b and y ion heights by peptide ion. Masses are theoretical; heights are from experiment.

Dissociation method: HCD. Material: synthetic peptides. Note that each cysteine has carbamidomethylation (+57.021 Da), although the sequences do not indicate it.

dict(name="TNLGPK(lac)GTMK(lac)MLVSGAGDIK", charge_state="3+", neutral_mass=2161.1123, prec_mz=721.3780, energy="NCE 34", peak_list={147.1128: (96, "y1"), 216.0979: (55, "b2"), 260.1969: (37, "y2"), 329.1819: (33, "b3"), 375.2238: (14, "y3"), 386.2034: (19, "b4"), 432.2453: (22, "y4"), 503.2824: (15, "y5"), 560.3038: (39, "y6"), 647.3359: (100, "y7"), 746.4043: (60, "y8"), 859.4883: (31, "y9"), 990.5289: (47, "y10")})

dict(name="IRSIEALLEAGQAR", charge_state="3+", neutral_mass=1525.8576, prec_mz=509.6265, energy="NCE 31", peak_list={175.1190: (71, "y1"), 246.1561: (12, "y2"), 251.6402: (1, "y5²⁺"), 335.6978: (4, "b6²⁺"), 372.7036: (4, "y7²⁺"), 374.2146: (15, "y3"), 392.2398: (13, "b7²⁺"), 431.2361: (58, "y4"), 502.2732: (86, "y5"), 599.3511: (25, "b5"), 631.3158: (100, "y6"), 670.3882: (58, "b6"), 676.8802: (1, "b13²⁺"), 707.3940: (2, "y13²⁺"), 744.3999: (28, "y7"), 783.4723: (64, "b7"), 857.4839: (2, "y8"), 896.5564: (23, "b8"), 1025.5990: (8, "b9")})

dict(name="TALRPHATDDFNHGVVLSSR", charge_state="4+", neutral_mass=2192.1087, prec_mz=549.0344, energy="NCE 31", peak_list={173.0921: (57, "b2"), 175.1190: (100, "y1"), 262.1510: (5, "y2"), 281.1714: (4, "y5²⁺"), 286.1761: (2, "b3"), 338.6981: (32, "b6²⁺"), 349.1830: (18, "y3"), 374.2166: (23, "b7²⁺"), 427.7458: (18, "y8²⁺"), 442.2773: (18, "b4"), 462.2671: (40, "y4"), 482.9039: (3, "y13³⁺"), 484.7672: (12, "y9²⁺"), 492.9041: (20, "b13³⁺"), 506.5829: (18, "y14³⁺"), 511.9113: (62, "b14³⁺"), 539.3300: (1, "b5"), 539.7675: (32, "b10²⁺"), 544.9341: (5, "b15³⁺"), 552.2692: (6, "y15³⁺"), 558.3015: (8, "y10²⁺"), 561.3355: (62, "y5"), 584.6202: (8, "y16³⁺"), 613.3016: (23, "b11²⁺"), 615.6516: (6, "b17³⁺"), 615.8149: (8, "y11²⁺"), 636.6539: (7, "y17³⁺"), 660.4039: (50, "y6"), 670.3231: (29, "b12²⁺"), 673.3284: (20, "y12²⁺"), 674.3486: (72, "y18³⁺"), 676.3889: (38, "b6"), 698.0276: (3, "y19³⁺"), 717.4254: (100, "y7"), 723.8522: (28, "y13²⁺"), 747.4260: (3, "b7"), 759.3708: (30, "y14²⁺"), 767.3633: (3, "b14²⁺"), 816.8975: (5, "b15²⁺"), 848.4737: (2, "b8"), 854.4843: (31, "y8"), 866.4317: (13, "b16²⁺"), 876.4266: (14, "y16²⁺"), 1078.5276: (2, "b10"), 1230.6226: (1, "y11")})

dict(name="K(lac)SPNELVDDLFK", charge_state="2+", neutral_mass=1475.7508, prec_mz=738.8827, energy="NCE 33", peak_list={147.1128: (100, "y1"), 288.1554: (41, "b2"), 294.1812: (24, "y2"), 371.1925: (11, "b6²⁺"), 522.2922: (14, "y4"), 595.3086: (30, "y10²⁺"), 637.3192: (24, "y5"), 736.3876: (23, "y6"), 849.4716: (29, "y7"), 978.5142: (27, "y8"), 1092.5571: (32, "y9"), 1189.6100: (75, "y10")})

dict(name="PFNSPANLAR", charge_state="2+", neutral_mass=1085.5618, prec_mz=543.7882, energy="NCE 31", peak_list={175.1190: (61, "y1"), 245.1284: (47, "b2"), 321.1901: (10, "y6²⁺"), 359.1714: (23, "b3"), 359.2401: (7, "y3"), 364.7061: (1, "y7²⁺"), 446.2034: (7, "b4"), 473.2831: (2, "y4"), 641.3729: (63, "y6"), 728.3362: (1, "b7"), 728.4050: (39, "y7"), 842.4479: (100, "y8"), 989.5163: (37, "y9")})

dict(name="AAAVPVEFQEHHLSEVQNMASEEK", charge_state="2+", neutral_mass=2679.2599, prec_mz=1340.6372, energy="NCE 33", peak_list={143.0815: (31, "b2"), 214.1186: (100, "b3"), 492.2300: (28, "y4"), 936.4091: (19, "y8")})

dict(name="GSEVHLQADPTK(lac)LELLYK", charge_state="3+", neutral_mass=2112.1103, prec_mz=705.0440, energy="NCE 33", peak_list={145.0608: (16, "b2"), 147.1128: (68, "y1"), 274.1034: (15, "b3"), 310.1761: (50, "y2"), 312.1610: (13, "b6²⁺"), 423.2602: (19, "y3"), 510.2307: (17, "b5"), 536.3442: (24, "y4"), 588.8474: (21, "y9²⁺"), 623.3148: (35, "b6"), 665.3868: (31, "y5"), 751.3734: (19, "b7"), 778.4709: (48, "y6"), 822.4105: (17, "b8"), 937.4374: (100, "b9"), 978.5870: (30, "y7"), 1079.6346: (18, "y8"), 1135.5378: (12, "b11"), 1176.6875: (13, "y9")})

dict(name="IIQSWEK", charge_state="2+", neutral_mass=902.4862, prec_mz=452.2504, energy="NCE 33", peak_list={147.1128: (37, "y1"), 227.1754: (30, "b2"), 276.1554: (43, "y2"), 339.1663: (3, "y5²⁺"), 355.2340: (3, "b3"), 395.7083: (2, "y6²⁺"), 462.2347: (47, "y3"), 549.2667: (85, "y4"), 677.3253: (100, "y5"), 790.4094: (74, "y6")})

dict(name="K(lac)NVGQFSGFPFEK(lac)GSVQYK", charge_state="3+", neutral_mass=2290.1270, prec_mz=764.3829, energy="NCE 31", peak_list={147.1128: (41, "y1"), 300.1610: (16, "b5²⁺"), 310.1761: (29, "y2"), 315.1663: (100, "b2"), 373.6952: (11, "b6²⁺"), 417.2112: (7, "b7²⁺"), 438.2347: (10, "y3"), 471.2562: (11, "b4"), 519.2562: (12, "b9²⁺"), 537.3031: (9, "y4"), 599.3148: (39, "b5"), 627.8219: (54, "y10²⁺"), 681.3566: (71, "y6"), 701.3561: (9, "y11²⁺"), 746.3832: (29, "b6"), 773.3828: (3, "y13²⁺"), 881.4727: (44, "y7"), 890.4366: (9, "b8"), 927.4570: (4, "b16²⁺"), 1010.5153: (40, "y8"), 1037.5051: (12, "b9"), 1134.5579: (6, "b10"), 1157.5837: (15, "y9"), 1254.6365: (53, "y10"), 1545.7584: (1, "y13")})

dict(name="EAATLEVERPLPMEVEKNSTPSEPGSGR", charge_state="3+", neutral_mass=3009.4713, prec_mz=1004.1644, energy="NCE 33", peak_list={175.1190: (23, "y1"), 201.0870: (18, "b2"), 373.1718: (15, "b4"), 473.2467: (66, "y5"), 486.2558: (9, "b5"), 615.2985: (11, "b6"), 786.3741: (100, "y8"), 787.3763: (30, "y15²⁺"), 887.4218: (12, "y9"), 974.4537: (69, "y10"), 1209.6473: (40, "b11"), 1437.7406: (12, "b13"), 1566.7832: (17, "b14"), 1665.8517: (15, "b15"), 1794.8943: (17, "b16")})

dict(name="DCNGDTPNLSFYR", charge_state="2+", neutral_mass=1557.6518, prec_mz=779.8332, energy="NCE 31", peak_list={175.1190: (42, "y1"), 276.0649: (39, "b2"), 338.1823: (18, "y2"), 448.7349: (1, "y7²⁺"), 485.2507: (19, "y3"), 499.2587: (10, "y8²⁺"), 572.2827: (31, "y4"), 585.2829: (7, "y10²⁺"), 685.3668: (11, "y5"), 799.4097: (11, "y6"), 896.4625: (100, "y7"), 997.5101: (35, "y8"), 1112.5371: (23, "y9"), 1169.5586: (21, "y10")})

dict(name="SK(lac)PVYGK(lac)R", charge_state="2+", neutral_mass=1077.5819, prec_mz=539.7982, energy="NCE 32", peak_list={175.1190: (7, "y1"), 288.1554: (30, "b2"), 298.1635: (1, "y4²⁺"), 324.1736: (1, "b5²⁺"), 347.6978: (1, "y5²⁺"), 352.6843: (1, "b6²⁺"), 375.2350: (1, "y2"), 385.2082: (1, "b3"), 396.2242: (16, "y6²⁺"), 432.2565: (5, "y3"), 484.2766: (1, "b4"), 496.2822: (1, "y7²⁺"), 595.3198: (17, "y4"), 694.3882: (6, "y5"), 704.3614: (1, "b6"), 791.4410: (100, "y6")})

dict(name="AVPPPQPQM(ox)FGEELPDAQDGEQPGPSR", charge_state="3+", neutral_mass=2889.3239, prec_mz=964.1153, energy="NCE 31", peak_list={171.1128: (11, "b2"), 175.1190: (57, "y1"), 262.1510: (4, "y2"), 268.1656: (7, "b3"), 359.2037: (3, "y3"), 365.2183: (1, "b4"), 414.2039: (9, "y8²⁺"), 416.2252: (8, "y4"), 513.2780: (87, "y5"), 590.3297: (16, "b6"), 641.3365: (8, "y6"), 677.3051: (39, "y13²⁺"), 733.8472: (8, "y14²⁺"), 798.3685: (2, "y15²⁺"), 827.4006: (42, "y8"), 862.8897: (3, "y16²⁺"), 942.4276: (28, "y9"), 962.4764: (12, "b9"), 964.9347: (100, "y18²⁺"), 1070.4861: (14, "y10"), 1109.5448: (5, "b10"), 1141.5232: (16, "y11"), 1166.5663: (2, "b11"), 1256.5502: (6, "y12"), 1263.5637: (1, "y23²⁺"), 1353.6029: (52, "y13"), 1424.6515: (5, "b13"), 1537.7356: (5, "b14"), 1595.7296: (2, "y15")})